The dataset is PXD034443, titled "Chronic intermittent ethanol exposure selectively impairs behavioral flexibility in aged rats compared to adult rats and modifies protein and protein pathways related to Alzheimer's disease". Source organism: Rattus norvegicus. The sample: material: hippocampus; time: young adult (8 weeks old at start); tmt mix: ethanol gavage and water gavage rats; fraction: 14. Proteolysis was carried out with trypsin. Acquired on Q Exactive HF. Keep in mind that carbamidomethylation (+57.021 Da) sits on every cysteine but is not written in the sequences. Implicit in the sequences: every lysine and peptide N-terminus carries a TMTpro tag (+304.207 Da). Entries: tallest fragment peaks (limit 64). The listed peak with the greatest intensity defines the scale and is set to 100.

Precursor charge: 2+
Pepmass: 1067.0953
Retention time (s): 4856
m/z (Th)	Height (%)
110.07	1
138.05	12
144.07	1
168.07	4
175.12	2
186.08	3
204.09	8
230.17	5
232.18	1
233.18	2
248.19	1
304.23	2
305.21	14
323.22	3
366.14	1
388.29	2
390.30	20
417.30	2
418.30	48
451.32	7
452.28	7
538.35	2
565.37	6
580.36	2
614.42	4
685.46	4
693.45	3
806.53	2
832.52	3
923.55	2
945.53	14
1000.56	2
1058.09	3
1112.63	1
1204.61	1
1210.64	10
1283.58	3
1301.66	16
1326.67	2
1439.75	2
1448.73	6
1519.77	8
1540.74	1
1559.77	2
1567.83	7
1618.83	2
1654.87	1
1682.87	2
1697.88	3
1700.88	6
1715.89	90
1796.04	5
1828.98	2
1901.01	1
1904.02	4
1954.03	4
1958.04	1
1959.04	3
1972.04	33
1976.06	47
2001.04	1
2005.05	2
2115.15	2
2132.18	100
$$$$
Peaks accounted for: y1 +K 451.32 | y2 +S 538.35 | y6 923.55 | y9 +SGD[Cation:Na] 1204.61 | y10 +P 1301.66 | y11 +F 1448.73 | y12 +A 1519.77 | y13 +V 1618.83 | y14 +P 1715.89 | b1 +I 418.30 | b3 +PV 614.42 | b4 +A 685.46 | b5 +F 832.52 | b9 1210.64 | b14 1682.87 | y14-H2O 1697.88 | a1 390.30 | a14 1654.87 | precursor-H2O²⁺ 1058.09 | whole tag 305.21
Match: IPVAFPSGDANSLSK plus a sodium ion in place of a proton (+21.982 Da), site not determined (90%)
Observed mass: 2132.176 Da